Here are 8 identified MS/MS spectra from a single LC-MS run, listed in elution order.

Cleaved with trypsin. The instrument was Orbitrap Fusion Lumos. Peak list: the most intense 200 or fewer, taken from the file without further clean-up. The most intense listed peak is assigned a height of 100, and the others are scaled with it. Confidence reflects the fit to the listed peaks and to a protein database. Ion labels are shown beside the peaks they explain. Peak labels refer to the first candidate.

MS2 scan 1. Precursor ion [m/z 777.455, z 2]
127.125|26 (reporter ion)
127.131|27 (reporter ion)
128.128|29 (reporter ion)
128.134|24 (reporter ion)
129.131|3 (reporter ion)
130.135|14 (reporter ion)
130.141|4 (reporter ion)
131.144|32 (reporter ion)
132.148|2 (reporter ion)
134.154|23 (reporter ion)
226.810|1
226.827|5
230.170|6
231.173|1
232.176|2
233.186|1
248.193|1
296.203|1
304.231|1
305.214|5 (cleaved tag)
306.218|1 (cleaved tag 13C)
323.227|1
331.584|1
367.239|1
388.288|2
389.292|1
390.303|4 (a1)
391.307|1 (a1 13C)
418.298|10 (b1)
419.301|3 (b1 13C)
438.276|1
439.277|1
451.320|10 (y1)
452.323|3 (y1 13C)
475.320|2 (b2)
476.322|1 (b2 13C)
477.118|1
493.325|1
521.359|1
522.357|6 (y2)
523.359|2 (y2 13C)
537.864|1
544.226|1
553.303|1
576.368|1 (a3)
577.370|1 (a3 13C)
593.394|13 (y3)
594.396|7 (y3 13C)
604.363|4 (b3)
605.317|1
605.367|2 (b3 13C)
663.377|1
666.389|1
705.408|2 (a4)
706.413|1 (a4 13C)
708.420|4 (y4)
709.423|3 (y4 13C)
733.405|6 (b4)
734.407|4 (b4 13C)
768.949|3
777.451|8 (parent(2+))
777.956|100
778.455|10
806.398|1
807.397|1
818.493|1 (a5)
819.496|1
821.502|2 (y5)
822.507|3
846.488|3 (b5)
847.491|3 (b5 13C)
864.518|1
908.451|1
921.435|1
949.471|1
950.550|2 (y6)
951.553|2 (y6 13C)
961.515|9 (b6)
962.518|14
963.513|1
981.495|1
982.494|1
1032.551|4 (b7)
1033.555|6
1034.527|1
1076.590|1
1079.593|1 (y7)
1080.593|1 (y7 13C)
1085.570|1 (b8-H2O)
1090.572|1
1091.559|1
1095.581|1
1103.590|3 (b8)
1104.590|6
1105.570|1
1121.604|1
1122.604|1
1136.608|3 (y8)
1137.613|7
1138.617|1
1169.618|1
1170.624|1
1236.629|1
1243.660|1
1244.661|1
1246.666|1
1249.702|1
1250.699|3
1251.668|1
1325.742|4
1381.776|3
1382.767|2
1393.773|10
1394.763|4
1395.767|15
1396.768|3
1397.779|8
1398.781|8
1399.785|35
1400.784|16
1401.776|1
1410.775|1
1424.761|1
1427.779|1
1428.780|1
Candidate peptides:
1. (+304.21)-LGEELDAAK(+304.21) - 99%
Residues the ladder does not order: none

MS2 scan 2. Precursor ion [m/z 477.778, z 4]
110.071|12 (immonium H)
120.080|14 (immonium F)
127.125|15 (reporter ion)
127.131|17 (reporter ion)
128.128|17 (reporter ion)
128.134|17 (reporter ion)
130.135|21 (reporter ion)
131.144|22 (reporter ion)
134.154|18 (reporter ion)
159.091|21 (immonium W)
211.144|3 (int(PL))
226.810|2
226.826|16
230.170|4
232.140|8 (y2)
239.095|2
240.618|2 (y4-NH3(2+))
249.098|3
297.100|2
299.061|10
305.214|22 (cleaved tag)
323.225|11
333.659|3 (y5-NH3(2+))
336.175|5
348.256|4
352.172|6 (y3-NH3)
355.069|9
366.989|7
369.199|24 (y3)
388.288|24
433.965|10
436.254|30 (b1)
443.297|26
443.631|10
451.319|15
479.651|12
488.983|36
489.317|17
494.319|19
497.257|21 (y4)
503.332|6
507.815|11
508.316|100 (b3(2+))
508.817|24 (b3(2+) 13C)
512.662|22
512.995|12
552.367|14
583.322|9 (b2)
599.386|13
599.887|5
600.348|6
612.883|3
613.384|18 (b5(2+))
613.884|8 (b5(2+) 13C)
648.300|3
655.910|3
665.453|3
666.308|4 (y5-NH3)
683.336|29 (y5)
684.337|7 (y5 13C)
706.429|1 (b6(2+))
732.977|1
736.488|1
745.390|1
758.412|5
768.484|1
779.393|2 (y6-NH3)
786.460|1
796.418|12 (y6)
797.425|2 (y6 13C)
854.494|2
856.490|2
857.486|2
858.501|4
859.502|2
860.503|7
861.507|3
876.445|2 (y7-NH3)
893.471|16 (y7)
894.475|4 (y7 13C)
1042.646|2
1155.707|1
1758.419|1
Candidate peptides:
1. (+304.21)-MFK(+304.21)PLWQHGR - 99%
Residues the ladder does not order: G9-R10

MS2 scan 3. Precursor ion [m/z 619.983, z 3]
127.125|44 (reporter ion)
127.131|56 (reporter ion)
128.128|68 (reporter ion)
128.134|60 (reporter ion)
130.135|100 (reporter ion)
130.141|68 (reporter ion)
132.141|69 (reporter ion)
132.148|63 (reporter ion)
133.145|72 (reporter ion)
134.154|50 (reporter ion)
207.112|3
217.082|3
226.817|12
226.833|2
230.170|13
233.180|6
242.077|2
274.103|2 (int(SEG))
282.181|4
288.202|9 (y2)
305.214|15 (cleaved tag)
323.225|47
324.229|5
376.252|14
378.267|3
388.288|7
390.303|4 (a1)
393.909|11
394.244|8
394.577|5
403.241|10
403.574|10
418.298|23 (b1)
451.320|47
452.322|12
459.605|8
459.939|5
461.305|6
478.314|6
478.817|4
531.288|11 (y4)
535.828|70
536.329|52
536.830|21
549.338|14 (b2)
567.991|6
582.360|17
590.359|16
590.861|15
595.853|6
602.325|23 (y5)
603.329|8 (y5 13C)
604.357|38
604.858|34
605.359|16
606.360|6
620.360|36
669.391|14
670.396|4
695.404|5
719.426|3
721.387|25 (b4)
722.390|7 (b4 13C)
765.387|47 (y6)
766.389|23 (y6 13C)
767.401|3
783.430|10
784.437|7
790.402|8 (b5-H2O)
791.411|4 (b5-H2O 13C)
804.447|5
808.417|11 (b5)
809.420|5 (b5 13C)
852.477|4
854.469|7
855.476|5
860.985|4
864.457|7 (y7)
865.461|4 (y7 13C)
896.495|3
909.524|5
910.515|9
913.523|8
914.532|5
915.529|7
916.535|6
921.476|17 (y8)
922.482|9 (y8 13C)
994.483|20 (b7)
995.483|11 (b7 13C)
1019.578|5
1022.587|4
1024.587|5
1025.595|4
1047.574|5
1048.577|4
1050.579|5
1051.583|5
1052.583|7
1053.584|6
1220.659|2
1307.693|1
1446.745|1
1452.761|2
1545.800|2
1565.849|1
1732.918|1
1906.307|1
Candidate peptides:
1. (+304.21)-IMGDSEGVYANELR - 99%
Residues the ladder does not order: G3-D4, N11-E12, L13-R14

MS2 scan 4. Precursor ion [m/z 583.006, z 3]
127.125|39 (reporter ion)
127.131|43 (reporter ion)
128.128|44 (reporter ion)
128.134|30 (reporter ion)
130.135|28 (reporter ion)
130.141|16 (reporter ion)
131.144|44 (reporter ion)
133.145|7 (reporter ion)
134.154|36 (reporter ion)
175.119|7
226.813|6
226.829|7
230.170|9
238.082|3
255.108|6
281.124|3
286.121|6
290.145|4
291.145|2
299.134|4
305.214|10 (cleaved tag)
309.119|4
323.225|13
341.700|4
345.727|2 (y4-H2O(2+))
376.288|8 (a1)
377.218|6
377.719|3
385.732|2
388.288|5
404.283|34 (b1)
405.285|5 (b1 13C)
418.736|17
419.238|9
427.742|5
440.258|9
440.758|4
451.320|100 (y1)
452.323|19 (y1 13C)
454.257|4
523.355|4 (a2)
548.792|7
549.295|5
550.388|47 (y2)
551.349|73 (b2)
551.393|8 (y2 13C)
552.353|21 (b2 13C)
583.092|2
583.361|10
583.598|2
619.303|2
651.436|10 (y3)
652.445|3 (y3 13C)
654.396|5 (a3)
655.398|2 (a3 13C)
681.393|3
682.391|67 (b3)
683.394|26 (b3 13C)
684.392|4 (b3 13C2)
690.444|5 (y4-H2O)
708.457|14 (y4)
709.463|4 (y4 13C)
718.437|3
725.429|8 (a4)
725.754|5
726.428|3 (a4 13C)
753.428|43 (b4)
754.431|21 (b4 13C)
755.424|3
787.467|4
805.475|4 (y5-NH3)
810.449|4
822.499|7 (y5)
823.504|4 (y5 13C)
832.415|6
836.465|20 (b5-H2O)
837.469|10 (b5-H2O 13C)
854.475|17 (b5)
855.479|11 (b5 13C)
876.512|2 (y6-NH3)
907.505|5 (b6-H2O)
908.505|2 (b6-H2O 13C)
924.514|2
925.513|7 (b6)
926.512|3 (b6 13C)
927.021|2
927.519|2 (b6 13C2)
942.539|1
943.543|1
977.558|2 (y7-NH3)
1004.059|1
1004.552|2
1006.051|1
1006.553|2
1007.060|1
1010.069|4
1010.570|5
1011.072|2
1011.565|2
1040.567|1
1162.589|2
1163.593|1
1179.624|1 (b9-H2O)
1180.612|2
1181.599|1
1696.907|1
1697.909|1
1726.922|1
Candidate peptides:
1. (+304.21)-VFMATANGTVK(+304.21) - 99%
Residues the ladder does not order: none

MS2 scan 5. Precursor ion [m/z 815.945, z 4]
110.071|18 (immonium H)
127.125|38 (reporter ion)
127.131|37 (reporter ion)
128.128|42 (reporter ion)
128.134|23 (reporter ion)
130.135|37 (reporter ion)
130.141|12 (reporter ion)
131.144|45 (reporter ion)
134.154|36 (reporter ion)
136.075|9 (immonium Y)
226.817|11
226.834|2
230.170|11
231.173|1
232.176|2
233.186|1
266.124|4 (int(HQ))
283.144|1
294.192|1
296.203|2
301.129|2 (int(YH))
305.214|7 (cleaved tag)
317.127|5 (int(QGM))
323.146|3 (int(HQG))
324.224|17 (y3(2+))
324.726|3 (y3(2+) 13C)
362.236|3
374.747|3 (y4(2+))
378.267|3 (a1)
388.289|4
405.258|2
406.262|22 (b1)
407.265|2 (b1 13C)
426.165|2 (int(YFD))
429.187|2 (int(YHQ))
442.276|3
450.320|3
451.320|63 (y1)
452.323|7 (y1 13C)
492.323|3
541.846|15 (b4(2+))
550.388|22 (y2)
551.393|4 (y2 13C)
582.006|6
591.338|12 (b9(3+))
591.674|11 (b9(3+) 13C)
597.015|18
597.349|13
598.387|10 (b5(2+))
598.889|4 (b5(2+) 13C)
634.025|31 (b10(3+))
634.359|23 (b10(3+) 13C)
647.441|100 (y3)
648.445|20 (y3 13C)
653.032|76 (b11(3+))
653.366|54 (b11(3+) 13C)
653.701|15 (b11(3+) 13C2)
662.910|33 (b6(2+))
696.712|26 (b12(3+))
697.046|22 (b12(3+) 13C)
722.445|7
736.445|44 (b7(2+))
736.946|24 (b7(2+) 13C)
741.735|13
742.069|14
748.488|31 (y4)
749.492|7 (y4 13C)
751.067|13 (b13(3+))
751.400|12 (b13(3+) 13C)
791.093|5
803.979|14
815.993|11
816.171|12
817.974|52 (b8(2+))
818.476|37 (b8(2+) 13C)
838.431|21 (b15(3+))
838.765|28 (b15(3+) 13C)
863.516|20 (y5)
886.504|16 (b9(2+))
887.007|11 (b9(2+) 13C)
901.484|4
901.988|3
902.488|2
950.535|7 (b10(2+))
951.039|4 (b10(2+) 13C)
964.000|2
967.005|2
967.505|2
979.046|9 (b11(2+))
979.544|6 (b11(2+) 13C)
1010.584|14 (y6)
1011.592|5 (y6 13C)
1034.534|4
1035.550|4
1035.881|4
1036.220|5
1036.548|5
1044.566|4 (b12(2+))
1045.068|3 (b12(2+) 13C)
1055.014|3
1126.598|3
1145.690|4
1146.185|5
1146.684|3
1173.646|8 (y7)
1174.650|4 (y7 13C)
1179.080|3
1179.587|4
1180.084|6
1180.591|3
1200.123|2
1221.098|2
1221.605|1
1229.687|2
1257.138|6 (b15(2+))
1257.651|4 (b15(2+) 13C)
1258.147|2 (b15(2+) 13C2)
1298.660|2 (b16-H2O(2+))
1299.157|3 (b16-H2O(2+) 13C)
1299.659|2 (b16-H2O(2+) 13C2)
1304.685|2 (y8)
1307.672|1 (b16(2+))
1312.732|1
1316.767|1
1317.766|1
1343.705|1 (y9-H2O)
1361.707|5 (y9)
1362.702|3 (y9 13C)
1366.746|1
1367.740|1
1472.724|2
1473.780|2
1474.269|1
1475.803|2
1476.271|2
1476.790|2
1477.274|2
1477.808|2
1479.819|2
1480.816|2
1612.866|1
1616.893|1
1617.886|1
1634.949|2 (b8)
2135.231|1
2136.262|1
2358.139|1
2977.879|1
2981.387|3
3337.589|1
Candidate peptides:
1. (+304.21)-TPFK(+304.21)LEFYHQGMYFDTPVK(+304.21) - 99%
Residues the ladder does not order: P2-K4

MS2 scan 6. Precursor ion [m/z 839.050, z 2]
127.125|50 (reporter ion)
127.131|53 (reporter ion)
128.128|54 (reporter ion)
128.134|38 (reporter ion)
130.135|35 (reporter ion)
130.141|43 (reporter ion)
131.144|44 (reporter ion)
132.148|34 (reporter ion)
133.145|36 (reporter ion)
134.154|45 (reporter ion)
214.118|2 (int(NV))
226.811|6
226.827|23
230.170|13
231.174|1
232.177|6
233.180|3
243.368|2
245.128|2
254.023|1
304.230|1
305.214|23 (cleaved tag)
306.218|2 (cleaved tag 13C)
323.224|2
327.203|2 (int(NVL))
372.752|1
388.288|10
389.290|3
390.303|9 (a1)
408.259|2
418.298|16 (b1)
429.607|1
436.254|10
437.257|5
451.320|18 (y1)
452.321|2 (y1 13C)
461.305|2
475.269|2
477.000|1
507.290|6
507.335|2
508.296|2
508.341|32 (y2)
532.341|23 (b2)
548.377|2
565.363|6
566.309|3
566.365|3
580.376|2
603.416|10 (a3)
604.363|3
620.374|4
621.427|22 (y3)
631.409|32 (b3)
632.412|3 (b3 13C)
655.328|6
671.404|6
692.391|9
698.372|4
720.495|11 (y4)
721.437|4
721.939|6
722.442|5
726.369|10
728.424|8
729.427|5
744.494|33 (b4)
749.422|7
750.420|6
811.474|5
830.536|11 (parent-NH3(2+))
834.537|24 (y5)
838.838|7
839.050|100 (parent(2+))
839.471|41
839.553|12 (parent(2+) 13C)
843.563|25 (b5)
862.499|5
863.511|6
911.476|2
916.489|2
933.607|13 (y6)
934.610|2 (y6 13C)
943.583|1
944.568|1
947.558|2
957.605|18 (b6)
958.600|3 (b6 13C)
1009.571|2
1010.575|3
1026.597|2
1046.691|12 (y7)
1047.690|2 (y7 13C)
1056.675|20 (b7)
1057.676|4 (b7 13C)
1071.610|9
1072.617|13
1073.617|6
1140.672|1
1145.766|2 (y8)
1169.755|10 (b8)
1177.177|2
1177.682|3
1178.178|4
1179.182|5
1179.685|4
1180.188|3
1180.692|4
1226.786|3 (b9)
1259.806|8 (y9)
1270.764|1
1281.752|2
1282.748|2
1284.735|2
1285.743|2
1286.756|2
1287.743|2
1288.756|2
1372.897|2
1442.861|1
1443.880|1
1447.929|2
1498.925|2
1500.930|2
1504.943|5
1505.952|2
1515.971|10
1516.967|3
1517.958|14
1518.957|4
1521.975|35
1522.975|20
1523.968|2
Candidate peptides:
1. (+304.21)-LNVLVNVLGK(+304.21) - 99%
Residues the ladder does not order: none
Another precursor seems to contribute: (+304.21)-MALELFK(+304.21)PFVYNK(+304.21)/3 at m/z 838.17, with b2 507.290, y2 565.363, b3 620.374, y3 728.424, b4 749.422, b5 862.499, b6 1009.571, y6 1071.610

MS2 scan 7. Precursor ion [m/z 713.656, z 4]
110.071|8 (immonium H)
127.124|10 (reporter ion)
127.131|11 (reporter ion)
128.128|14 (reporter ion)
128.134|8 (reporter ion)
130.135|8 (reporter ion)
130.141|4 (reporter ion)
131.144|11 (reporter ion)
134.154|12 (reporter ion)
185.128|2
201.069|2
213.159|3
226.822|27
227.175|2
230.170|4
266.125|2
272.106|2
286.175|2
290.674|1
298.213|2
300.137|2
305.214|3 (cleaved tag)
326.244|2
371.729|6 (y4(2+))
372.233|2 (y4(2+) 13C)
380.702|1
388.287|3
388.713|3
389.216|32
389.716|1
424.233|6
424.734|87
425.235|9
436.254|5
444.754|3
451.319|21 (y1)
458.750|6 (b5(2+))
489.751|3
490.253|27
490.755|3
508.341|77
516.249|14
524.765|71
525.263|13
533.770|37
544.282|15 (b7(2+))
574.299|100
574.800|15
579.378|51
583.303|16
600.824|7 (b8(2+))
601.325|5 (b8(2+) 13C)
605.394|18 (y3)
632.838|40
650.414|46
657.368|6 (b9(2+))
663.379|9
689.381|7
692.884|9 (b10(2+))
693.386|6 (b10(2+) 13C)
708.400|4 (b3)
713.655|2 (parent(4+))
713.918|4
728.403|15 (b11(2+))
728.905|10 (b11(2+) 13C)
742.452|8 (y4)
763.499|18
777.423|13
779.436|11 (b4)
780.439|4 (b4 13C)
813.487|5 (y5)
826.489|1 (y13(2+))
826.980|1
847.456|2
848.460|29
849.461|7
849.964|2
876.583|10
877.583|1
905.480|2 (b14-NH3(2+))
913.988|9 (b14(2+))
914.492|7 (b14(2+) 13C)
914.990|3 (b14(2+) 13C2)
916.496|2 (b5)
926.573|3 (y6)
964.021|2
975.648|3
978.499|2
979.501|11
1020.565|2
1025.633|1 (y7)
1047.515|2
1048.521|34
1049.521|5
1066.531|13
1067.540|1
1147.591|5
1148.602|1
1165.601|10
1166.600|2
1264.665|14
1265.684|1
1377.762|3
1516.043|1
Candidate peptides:
1. (+304.21)-FQQAHNGILAAIEEVIAHGPK(+304.21) - 95%
Residues the ladder does not order: F1-Q3, N6-G7, I12-E14, G19-P20

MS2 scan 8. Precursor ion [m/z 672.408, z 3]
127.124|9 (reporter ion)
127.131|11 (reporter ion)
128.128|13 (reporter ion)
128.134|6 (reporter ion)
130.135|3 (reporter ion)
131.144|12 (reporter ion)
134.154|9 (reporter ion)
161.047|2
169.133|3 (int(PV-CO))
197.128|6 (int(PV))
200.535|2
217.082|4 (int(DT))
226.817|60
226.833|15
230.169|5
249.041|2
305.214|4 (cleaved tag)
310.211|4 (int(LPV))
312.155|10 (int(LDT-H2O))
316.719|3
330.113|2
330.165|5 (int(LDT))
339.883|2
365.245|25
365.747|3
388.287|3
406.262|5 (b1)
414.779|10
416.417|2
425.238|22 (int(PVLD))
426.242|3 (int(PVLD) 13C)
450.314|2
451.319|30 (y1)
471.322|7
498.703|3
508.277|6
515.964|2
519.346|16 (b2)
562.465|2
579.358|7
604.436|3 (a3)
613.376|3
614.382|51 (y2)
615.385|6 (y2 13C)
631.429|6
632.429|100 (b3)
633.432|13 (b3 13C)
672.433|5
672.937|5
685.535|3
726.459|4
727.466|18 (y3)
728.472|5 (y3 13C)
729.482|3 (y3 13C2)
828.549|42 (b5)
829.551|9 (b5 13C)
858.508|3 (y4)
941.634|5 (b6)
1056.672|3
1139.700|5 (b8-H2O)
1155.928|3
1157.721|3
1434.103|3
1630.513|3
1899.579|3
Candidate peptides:
1. (+304.21)-TLLPVLDTMLYK(+304.21) - 99%
Residues the ladder does not order: P4-V5, D7-T8